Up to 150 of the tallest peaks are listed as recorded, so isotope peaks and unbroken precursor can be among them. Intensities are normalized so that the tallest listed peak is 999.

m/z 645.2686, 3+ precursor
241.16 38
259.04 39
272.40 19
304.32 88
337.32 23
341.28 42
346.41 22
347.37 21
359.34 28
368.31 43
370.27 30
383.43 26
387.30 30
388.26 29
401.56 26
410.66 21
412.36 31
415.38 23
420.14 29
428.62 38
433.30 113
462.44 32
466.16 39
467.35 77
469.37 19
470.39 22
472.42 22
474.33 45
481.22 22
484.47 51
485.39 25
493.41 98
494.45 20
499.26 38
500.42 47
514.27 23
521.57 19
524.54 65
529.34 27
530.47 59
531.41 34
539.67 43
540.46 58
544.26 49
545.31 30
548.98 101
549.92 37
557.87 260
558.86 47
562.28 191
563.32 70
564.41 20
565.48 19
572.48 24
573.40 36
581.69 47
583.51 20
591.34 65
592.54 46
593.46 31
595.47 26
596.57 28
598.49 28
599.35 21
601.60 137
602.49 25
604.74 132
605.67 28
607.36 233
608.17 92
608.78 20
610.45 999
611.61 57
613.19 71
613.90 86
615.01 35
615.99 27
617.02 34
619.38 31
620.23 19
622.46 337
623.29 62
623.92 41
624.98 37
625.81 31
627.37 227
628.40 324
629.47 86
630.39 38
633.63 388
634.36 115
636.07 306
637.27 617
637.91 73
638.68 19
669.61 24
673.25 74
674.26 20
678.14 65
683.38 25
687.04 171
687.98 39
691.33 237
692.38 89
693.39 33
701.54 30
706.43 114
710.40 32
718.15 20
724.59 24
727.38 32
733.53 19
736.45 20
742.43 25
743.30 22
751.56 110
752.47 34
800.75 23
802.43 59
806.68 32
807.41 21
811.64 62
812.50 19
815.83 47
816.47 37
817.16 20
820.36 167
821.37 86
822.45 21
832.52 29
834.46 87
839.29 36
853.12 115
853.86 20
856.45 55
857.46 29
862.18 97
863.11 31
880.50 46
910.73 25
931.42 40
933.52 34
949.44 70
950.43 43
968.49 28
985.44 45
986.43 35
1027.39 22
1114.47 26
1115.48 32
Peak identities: y2 +ER = 304.32; y3 +E = 433.30; y4 +E = 562.28; y5 +E = 691.33; y6 +E = 820.36; y7 +E = 949.44; y13^2+ = 862.18; y14^3+ +P = 607.36; b6 = 727.38; b7 +E = 856.45; b8 +E = 985.44; b8^2+ = 493.41; b9 +E = 1114.47; b9^2+ = 557.87; b10^2+ +E = 622.46; b11^2+ +E = 687.04; b12^2+ +E = 751.56; y13-H2O^2+ = 853.12; b9-H2O^2+ = 548.98; y4 isotope = 563.32; y5 isotope = 692.38; y6 isotope = 821.37; b7 isotope = 857.46; y7 isotope = 950.43; b8 isotope = 986.43
Top candidate: NPTREEEEEEEEEER (prob. 99%)
PTMs: none | Calculated monoisotopic mass: 1932.7821 Da | Precursor mass error: +1.0 ppm | Bonds covered: 10 of 14 | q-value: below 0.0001 | Neutral mass: 1932.784 Da | Residues the ladder does not order: T3-E6, E14-R15

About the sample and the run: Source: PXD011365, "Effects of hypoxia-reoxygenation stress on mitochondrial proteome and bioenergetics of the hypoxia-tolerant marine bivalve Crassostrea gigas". The specimen is from Magallana gigas. The sample: material: gill mitochondria; extract: phosphoprotein-enriched mitochondrial proteins. Digest: trypsin. Fragment tolerance: 0.5 m/z.